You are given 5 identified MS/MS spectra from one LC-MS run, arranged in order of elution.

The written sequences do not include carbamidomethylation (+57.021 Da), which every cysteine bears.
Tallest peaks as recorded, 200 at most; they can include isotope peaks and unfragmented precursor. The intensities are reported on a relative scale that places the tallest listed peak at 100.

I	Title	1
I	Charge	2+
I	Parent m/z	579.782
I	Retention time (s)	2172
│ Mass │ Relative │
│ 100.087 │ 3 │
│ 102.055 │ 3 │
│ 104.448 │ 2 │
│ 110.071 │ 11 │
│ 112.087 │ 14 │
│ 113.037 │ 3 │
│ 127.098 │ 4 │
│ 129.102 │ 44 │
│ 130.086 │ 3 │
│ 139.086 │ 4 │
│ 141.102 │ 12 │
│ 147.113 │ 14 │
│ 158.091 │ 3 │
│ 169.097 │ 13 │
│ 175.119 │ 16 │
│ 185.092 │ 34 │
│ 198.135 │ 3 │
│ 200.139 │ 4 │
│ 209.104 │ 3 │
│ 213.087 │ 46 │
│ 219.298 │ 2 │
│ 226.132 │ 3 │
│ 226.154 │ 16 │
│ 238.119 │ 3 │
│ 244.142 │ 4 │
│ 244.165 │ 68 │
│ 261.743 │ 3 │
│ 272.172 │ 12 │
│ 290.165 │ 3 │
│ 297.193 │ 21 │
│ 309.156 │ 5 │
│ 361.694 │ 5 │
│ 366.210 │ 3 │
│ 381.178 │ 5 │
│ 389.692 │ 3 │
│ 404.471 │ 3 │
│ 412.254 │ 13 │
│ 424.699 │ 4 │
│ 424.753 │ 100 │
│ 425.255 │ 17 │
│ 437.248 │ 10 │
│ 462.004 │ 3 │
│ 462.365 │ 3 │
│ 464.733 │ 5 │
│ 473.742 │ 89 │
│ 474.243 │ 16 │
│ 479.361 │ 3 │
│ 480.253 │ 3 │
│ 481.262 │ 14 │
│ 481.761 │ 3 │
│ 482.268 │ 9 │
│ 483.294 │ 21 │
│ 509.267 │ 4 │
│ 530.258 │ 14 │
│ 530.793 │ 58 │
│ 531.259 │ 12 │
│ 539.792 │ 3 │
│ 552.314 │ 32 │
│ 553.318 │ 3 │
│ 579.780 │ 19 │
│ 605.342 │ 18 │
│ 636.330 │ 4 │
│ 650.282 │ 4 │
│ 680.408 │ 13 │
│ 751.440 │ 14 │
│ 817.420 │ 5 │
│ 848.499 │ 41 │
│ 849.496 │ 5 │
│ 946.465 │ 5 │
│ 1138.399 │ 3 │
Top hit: PDPAKS[Phospho]APAPK, probability 0.99
Monoisotopic mass: 1157.5482 Da
Matched intensity: 77%
Bond coverage: 7 of 10
Identified fragments: 129.102 -> y(1)-H2O, 130.086 -> y(1)-NH3, 141.102 -> internal PA-CO, 147.113 -> y(1), 169.097 -> internal PA, 185.092 -> a(2), 200.139 -> internal AK, 213.087 -> b(2), 226.154 -> y(2)-H2O, 244.165 -> y(2), 297.193 -> y(3)-H2O, 381.178 -> b(4), 389.692 -> y(7) 2+, 412.254 -> y(4), 424.753 -> y(9)-H3PO4 2+, 425.255 -> y(9)-H3PO4 2+ 13C, 464.733 -> y(9)-H2O 2+, 473.742 -> y(9) 2+, 474.243 -> y(9) 2+ 13C, 483.294 -> y(5), 509.267 -> b(5), 530.793 -> precursor-H3PO4 2+, 552.314 -> y(6)-H3PO4, 553.318 -> y(6)-H3PO4 13C, 579.780 -> precursor 2+, 650.282 -> y(6), 680.408 -> y(7)-H3PO4, 751.440 -> y(8)-H3PO4, 817.420 -> b(9)-H3PO4, 848.499 -> y(9)-H3PO4, 849.496 -> y(9)-H3PO4 13C, 946.465 -> y(9)

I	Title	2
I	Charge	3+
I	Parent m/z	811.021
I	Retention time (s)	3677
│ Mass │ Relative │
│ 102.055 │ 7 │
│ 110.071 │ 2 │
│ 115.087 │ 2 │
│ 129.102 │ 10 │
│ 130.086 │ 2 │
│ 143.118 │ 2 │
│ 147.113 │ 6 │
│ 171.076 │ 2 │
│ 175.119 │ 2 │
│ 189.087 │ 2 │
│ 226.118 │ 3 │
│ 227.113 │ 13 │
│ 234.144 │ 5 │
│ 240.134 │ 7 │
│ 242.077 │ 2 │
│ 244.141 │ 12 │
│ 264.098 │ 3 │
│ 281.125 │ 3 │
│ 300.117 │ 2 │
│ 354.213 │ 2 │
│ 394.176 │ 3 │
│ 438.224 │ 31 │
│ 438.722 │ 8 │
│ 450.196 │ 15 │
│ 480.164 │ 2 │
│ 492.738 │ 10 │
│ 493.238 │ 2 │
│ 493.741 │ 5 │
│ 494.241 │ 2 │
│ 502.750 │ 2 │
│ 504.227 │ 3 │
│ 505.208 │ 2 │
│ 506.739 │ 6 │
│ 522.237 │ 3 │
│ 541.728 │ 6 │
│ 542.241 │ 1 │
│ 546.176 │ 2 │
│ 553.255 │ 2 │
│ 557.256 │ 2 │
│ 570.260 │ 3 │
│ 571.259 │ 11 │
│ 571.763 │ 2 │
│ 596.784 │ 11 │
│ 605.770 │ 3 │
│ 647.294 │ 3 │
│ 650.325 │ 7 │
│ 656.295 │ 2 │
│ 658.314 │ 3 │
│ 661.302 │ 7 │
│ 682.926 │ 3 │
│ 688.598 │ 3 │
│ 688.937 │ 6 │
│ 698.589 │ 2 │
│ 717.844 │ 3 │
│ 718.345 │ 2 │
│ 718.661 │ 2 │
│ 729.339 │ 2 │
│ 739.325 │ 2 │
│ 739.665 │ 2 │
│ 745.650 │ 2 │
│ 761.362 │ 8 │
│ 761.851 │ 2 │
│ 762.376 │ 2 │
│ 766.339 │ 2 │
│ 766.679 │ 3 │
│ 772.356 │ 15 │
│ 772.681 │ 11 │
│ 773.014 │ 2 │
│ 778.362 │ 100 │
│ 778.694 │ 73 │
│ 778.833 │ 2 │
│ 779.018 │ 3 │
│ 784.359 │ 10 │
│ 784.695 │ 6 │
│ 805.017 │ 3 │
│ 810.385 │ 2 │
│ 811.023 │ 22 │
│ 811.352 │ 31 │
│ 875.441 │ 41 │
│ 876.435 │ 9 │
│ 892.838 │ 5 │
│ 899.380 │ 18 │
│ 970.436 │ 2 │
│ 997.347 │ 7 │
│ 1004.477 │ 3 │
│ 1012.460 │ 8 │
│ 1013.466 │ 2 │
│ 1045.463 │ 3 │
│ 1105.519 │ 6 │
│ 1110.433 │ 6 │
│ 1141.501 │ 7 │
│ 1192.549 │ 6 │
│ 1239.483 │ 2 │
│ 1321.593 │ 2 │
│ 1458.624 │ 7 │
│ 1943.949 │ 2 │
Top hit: SRPTSEGS[Phospho]DIESTEPQKQCSK, probability 0.90
Monoisotopic mass: 2430.0370 Da
Matched intensity: 78%
Bond coverage: 13 of 20
Identified fragments: 102.055 -> immonium E, 129.102 -> y(1)-H2O, 130.086 -> y(1)-NH3, 147.113 -> y(1), 171.076 -> internal TS-H2O, 189.087 -> internal TS, 226.118 -> internal PQ, 227.113 -> b(2)-NH3, 234.144 -> y(2), 244.141 -> b(2), 354.213 -> internal PQK, 394.176 -> y(3), 438.224 -> y(7) 2+, 438.722 -> y(7) 2+ 13C, 450.196 -> b(9)-H3PO4 2+, 502.750 -> y(8) 2+, 504.227 -> y(4)-H2O, 505.208 -> y(4)-NH3, 506.739 -> b(10)-H3PO4 2+, 522.237 -> y(4), 571.259 -> b(11)-H3PO4 2+, 571.763 -> b(11)-H3PO4 2+ 13C, 596.784 -> y(10) 2+, 650.325 -> y(5), 658.314 -> b(6), 661.302 -> y(11) 2+, 717.844 -> y(12) 2+, 718.345 -> y(12) 2+ 13C, 761.362 -> y(6)-NH3, 766.339 -> y(13)-H2O 2+, 778.362 -> precursor-H3PO4 3+, 778.694 -> precursor-H3PO4 3+ 13C, 784.359 -> b(8)-H3PO4, 805.017 -> precursor-H2O 3+, 811.023 -> precursor 3+, 811.352 -> precursor 3+ 13C, 875.441 -> y(7), 899.380 -> b(9)-H3PO4, 970.436 -> b(18)-H3PO4 2+, 997.347 -> b(9), 1004.477 -> y(8), 1012.460 -> b(10)-H3PO4, 1013.466 -> b(10)-H3PO4 13C, 1045.463 -> y(19)-H3PO4 2+, 1105.519 -> y(9), 1110.433 -> b(10), 1141.501 -> b(11)-H3PO4, 1192.549 -> y(10), 1239.483 -> b(11), 1321.593 -> y(11), 1458.624 -> b(14)-H3PO4

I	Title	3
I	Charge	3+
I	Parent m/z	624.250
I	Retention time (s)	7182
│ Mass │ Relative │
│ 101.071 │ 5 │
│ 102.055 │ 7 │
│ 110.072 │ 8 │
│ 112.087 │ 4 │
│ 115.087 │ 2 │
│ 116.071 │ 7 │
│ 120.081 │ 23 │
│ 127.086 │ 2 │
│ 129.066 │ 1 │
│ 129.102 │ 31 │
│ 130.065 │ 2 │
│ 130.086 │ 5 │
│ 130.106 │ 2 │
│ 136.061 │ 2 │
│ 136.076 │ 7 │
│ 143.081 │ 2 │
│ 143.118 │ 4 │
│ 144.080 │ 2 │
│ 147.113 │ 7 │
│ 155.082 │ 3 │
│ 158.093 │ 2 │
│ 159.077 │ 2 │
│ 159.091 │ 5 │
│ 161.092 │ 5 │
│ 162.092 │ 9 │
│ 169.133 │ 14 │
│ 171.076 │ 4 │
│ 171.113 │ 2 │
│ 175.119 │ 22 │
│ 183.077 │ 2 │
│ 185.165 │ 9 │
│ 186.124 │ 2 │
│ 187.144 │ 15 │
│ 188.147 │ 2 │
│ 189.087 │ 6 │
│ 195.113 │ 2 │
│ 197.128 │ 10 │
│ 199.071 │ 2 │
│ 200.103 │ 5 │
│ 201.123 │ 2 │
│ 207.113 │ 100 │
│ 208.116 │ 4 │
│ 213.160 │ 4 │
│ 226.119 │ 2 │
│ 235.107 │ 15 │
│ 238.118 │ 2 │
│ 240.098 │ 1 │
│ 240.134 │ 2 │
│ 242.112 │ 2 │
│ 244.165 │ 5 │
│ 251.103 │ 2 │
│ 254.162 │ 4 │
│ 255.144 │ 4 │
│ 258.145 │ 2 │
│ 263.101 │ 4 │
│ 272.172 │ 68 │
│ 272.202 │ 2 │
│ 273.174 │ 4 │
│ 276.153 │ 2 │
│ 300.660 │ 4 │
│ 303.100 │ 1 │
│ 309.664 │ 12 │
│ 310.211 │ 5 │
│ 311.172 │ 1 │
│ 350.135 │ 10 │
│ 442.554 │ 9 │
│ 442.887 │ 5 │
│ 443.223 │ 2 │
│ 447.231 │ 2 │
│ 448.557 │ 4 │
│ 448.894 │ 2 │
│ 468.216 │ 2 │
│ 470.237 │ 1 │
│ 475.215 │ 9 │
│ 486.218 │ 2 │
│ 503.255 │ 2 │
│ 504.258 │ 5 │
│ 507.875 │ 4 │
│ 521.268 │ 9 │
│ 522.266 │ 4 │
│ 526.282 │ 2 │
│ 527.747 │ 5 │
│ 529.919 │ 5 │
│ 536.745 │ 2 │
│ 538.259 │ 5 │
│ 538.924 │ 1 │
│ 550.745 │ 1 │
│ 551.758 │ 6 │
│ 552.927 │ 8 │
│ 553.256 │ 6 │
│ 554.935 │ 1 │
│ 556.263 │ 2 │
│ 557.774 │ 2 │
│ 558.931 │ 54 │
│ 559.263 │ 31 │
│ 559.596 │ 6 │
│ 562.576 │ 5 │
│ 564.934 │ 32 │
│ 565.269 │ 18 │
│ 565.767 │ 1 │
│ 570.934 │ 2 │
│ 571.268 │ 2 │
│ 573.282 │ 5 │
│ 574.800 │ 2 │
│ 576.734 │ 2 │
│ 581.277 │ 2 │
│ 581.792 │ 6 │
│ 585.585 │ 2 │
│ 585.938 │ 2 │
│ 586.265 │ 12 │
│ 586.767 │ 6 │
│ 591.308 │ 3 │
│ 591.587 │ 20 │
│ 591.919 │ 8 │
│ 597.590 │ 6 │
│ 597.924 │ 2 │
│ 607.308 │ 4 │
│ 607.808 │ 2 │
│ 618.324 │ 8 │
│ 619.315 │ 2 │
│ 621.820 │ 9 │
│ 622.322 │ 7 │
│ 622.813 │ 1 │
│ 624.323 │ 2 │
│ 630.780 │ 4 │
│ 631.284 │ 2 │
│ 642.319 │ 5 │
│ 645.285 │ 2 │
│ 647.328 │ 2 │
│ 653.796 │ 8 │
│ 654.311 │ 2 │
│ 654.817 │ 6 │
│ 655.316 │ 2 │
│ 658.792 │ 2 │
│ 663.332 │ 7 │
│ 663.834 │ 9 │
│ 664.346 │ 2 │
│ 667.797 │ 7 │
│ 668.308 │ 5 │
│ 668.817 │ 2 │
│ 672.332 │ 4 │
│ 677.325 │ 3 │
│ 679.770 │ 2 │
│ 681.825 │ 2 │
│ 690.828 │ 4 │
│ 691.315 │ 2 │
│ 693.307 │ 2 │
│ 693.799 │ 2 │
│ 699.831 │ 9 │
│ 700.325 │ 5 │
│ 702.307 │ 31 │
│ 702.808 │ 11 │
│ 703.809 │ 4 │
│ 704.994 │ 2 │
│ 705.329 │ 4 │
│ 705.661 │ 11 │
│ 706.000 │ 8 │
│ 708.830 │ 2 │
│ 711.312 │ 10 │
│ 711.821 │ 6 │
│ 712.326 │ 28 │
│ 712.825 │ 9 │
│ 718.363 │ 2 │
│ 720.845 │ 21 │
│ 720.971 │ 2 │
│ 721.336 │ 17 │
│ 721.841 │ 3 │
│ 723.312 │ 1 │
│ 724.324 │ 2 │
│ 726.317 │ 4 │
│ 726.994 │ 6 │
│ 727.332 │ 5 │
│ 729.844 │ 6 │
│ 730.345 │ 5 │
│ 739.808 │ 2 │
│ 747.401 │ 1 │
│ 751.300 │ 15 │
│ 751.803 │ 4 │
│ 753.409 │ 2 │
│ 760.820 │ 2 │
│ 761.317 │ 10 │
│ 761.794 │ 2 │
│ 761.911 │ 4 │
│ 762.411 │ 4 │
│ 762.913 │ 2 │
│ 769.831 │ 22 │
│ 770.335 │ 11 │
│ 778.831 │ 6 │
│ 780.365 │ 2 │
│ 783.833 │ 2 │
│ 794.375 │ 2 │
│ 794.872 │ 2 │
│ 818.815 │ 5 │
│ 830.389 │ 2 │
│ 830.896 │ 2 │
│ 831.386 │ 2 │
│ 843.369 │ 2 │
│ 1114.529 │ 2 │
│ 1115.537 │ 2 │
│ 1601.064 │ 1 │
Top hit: SFDYNYRRS[Phospho]YS[Phospho]PR, probability 0.95
Monoisotopic mass: 1869.7237 Da
Matched intensity: 34%
Bond coverage: 6 of 12
Identified fragments: 112.087 -> immonium R-NH3, 120.081 -> immonium F, 136.076 -> immonium Y, 158.093 -> y(1)-NH3, 175.119 -> y(1), 207.113 -> a(2), 208.116 -> a(2) 13C, 235.107 -> b(2), 254.162 -> y(2)-H2O, 255.144 -> y(2)-NH3, 272.172 -> y(2), 273.174 -> y(2) 13C, 350.135 -> b(3), 504.258 -> y(4)-H3PO4, 507.875 -> y(10) 3+, 551.758 -> b(8) 2+, 586.265 -> b(9)-H3PO4 2+, 586.767 -> b(9)-H3PO4 2+ 13C, 591.587 -> precursor-H3PO4 3+, 591.919 -> precursor-H3PO4 3+ 13C, 630.780 -> y(9)-H3PO4 2+, 631.284 -> y(9)-H3PO4 2+ 13C, 667.797 -> b(10)-H3PO4 2+, 679.770 -> y(9) 2+, 712.326 -> y(10)-H3PO4 2+, 712.825 -> y(10)-H3PO4 2+ 13C, 751.300 -> b(11)-H3PO4 2+, 751.803 -> b(11)-H3PO4 2+ 13C, 769.831 -> y(11)-H3PO4 2+, 770.335 -> y(11)-H3PO4 2+ 13C, 818.815 -> y(11) 2+, 843.369 -> y(12)-H3PO4 2+

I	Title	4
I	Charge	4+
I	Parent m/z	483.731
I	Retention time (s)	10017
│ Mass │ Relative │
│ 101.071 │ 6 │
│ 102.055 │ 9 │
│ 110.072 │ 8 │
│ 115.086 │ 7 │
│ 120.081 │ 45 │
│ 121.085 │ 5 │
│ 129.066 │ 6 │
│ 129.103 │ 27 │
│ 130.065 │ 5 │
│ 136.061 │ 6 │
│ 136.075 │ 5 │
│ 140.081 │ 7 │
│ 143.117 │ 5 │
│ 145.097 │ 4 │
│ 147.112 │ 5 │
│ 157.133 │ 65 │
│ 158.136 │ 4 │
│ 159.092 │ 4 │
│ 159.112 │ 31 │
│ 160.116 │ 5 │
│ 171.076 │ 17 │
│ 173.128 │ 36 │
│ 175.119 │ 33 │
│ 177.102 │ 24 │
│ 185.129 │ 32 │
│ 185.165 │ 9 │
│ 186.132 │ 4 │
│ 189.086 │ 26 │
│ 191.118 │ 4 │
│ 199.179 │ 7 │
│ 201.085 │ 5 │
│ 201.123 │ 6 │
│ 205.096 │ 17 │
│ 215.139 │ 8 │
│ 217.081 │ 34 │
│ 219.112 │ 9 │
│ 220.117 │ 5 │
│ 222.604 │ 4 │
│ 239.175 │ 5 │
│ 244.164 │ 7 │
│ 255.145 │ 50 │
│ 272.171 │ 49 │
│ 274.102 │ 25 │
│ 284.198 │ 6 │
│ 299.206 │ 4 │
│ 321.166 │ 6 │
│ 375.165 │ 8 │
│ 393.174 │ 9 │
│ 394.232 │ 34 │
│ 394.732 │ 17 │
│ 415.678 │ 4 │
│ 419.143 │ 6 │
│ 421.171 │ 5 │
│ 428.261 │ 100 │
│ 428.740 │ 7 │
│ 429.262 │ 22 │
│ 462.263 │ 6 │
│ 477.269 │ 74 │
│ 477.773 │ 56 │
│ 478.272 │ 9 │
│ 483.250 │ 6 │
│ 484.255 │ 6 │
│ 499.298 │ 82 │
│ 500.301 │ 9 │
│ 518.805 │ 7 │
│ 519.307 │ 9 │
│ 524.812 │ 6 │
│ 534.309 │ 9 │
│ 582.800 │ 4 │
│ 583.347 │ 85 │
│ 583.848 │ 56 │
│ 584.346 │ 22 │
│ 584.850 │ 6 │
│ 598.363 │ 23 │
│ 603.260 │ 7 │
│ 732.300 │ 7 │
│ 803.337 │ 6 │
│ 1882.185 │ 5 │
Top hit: TDGFAEAIHS[Phospho]PQVAGVPR, probability 0.90
Monoisotopic mass: 1930.8938 Da
Matched intensity: 51%
Bond coverage: 8 of 17
Identified fragments: 101.071 -> immonium Q, 102.055 -> immonium E, 110.072 -> immonium H, 120.081 -> immonium F, 121.085 -> immonium F 13C, 129.066 -> internal AG, 157.133 -> internal AI-CO, 158.136 -> internal AI-CO 13C, 175.119 -> y(1), 177.102 -> internal GF-CO, 185.129 -> internal AI, 186.132 -> internal AI 13C, 189.086 -> a(2), 191.118 -> internal FA-CO, 201.085 -> internal AE, 205.096 -> internal GF, 217.081 -> b(2), 219.112 -> internal FA, 255.145 -> y(2)-NH3, 272.171 -> y(2), 274.102 -> b(3), 393.174 -> a(4), 421.171 -> b(4), 428.261 -> y(4), 429.262 -> y(4) 13C, 499.298 -> y(5), 500.301 -> y(5) 13C, 598.363 -> y(6)

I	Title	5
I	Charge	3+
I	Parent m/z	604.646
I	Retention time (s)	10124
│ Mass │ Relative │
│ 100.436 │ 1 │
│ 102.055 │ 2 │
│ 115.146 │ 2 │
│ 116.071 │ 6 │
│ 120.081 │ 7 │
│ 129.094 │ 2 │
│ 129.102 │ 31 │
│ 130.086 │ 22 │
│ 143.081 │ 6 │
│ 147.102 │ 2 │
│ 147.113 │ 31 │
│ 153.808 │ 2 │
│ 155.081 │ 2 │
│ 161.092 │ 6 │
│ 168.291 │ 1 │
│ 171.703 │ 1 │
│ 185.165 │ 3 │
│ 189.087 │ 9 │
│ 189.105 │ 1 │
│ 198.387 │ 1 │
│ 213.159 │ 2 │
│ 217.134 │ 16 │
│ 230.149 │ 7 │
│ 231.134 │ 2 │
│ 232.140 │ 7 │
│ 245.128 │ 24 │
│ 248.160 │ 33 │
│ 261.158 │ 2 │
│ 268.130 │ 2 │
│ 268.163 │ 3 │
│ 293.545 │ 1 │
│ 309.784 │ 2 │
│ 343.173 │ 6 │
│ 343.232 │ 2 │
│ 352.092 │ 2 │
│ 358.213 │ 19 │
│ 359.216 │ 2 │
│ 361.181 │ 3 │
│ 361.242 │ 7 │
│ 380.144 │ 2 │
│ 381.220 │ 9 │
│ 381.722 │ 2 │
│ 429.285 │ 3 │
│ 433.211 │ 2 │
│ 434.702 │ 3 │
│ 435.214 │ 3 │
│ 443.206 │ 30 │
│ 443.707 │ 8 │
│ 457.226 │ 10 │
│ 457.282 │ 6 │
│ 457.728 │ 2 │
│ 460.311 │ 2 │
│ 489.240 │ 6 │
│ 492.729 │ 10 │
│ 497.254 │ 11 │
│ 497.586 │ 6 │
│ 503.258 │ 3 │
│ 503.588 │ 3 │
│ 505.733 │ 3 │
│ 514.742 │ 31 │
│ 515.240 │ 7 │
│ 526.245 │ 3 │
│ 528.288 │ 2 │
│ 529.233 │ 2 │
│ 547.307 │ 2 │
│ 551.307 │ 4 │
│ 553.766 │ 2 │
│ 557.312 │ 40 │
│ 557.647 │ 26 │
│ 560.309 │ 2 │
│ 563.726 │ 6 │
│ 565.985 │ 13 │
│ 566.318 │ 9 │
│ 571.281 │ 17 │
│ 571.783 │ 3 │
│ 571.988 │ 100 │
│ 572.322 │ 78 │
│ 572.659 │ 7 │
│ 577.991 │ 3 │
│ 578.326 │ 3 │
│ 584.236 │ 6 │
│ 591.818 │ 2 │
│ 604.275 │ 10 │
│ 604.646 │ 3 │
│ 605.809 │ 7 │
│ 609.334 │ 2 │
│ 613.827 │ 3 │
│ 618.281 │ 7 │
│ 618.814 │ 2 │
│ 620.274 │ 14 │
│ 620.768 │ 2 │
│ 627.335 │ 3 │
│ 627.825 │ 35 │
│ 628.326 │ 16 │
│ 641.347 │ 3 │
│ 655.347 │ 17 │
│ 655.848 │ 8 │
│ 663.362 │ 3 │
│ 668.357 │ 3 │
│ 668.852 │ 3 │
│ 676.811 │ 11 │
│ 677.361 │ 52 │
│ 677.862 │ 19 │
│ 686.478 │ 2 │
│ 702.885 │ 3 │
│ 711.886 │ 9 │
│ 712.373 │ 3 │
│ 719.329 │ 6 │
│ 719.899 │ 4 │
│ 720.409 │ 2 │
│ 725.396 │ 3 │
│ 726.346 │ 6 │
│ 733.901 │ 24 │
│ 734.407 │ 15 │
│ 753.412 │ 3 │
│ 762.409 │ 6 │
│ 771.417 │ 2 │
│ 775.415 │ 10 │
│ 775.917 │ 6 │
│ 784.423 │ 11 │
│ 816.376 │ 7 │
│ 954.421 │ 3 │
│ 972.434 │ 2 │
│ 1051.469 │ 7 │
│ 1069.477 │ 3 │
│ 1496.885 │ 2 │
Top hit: STS[Phospho]RDRLDDIIVLTK, probability 0.85 or S[Phospho]TSRDRLDDIIVLTK, probability 0.10
These differ only in where the modification sits.
Monoisotopic mass: 1810.9190 Da
Matched intensity: 57%
Bond coverage: 7 of 14
Identified fragments (first sequence): 116.071 -> y(2)-NH3 2+, 129.102 -> y(1)-H2O, 130.086 -> y(1)-NH3, 147.113 -> y(1), 161.092 -> a(2), 185.165 -> internal IV-CO, 189.087 -> b(2), 213.159 -> internal IV, 230.149 -> y(2)-H2O, 231.134 -> y(2)-NH3, 248.160 -> y(2), 343.173 -> b(6)-H3PO4 2+, 343.232 -> y(3)-H2O, 361.242 -> y(3), 457.226 -> b(8)-H3PO4 2+, 457.728 -> b(8)-H3PO4 2+ 13C, 460.311 -> y(4), 514.742 -> b(9)-H3PO4 2+, 515.240 -> b(9)-H3PO4 2+ 13C, 529.233 -> b(5)-H3PO4, 563.726 -> b(9) 2+, 571.281 -> b(10)-H3PO4 2+, 571.783 -> b(10)-H3PO4 2+ 13C, 571.988 -> precursor-H3PO4 3+, 572.322 -> precursor-H3PO4 3+ 13C, 572.659 -> precursor-H3PO4 3+ 13C2, 604.646 -> precursor 3+, 620.274 -> b(10) 2+, 627.825 -> b(11)-H3PO4 2+, 628.326 -> b(11)-H3PO4 2+ 13C, 676.811 -> b(11) 2+, 677.361 -> b(12)-H3PO4 2+, 677.862 -> b(12)-H3PO4 2+ 13C, 686.478 -> y(6), 726.346 -> b(12) 2+, 733.901 -> b(13)-H3PO4 2+, 734.407 -> b(13)-H3PO4 2+ 13C, 784.423 -> b(14)-H3PO4 2+

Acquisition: The sample under study is from Homo sapiens. Phosphoproteomics of human multiple myeloma cell lines to study RAS-related signaling. Here two lines, MM.1S and AMO-1, are profiled in three biological replicates each, label-free. Conditions of this sample: health: multiple myeloma; strain: MM.1S; extract: phosphopeptide enrichment (Fe3+-IMAC). Proteolysis was carried out with trypsin. Fragmentation by HCD; spectra measured on Q Exactive Plus.